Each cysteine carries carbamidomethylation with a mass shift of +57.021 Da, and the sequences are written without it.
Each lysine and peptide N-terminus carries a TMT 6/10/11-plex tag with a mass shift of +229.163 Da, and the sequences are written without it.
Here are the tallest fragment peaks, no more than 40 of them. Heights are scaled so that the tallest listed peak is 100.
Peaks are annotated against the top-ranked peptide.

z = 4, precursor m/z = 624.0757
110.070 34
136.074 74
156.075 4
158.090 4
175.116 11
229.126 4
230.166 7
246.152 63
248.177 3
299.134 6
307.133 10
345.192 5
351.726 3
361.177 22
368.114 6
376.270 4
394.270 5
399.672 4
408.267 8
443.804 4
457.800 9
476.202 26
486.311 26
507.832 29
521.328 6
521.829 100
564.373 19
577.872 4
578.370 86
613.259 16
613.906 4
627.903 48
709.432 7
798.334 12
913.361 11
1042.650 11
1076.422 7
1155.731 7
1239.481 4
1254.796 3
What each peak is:
175.116 → y1 +R
246.152 → y2 +A
361.177 → y3 +D
476.202 → y4 +N(+0.98)
613.259 → y5 +H
307.133 → y5^2+
798.334 → y7 +GQ
399.672 → y7^2+
913.361 → y8 +D
1076.422 → y9 +Y
1239.481 → y10 +Y
345.192 → b1 +D
351.726 → b2^2+ +K
408.267 → b3^2+ +L
457.800 → b4^2+ +V
486.311 → b5^2+ +G
1042.650 → b6 +A
521.829 → b6^2+
1155.731 → b7 +I
578.370 → b7^2+
1254.796 → b8 +V
627.903 → b8^2+
709.432 → b9^2+ +Y
158.090 → y1-NH3
229.126 → y2-NH3
368.114 → internal-HN(+0.98)D
110.070 → imm H
136.074 → imm Y
230.166 → intact tag
Peptide matches:
1) DKLVGAIVYYDGQHN(+0.98)DAR (high, 99%)
Theoretical neutral mass: 2492.3065 Da
Explained intensity: 88%
Backbone bonds with an ion: 16 of 17
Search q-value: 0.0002
Protein: Glycerol-3-phosphate dehydrogenase, mitochondrial (Gpd2, Q64521)
Protein's organism: Mus musculus

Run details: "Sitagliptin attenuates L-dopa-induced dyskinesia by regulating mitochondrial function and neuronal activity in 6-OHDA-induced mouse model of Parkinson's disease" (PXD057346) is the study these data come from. Sample species: Mus musculus. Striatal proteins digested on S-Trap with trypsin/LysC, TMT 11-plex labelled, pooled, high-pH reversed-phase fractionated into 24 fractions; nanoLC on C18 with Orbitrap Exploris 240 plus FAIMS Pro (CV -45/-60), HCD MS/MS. Sample conditions: run type: fraction series; material: striatum; mixed conditions: vehicle + L-dopa and sitagliptin + L-dopa; fraction: fraction 05. Digestion of the proteins employed trypsin. Spectra were acquired by HCD fragmentation; the instrument was Orbitrap Exploris 240.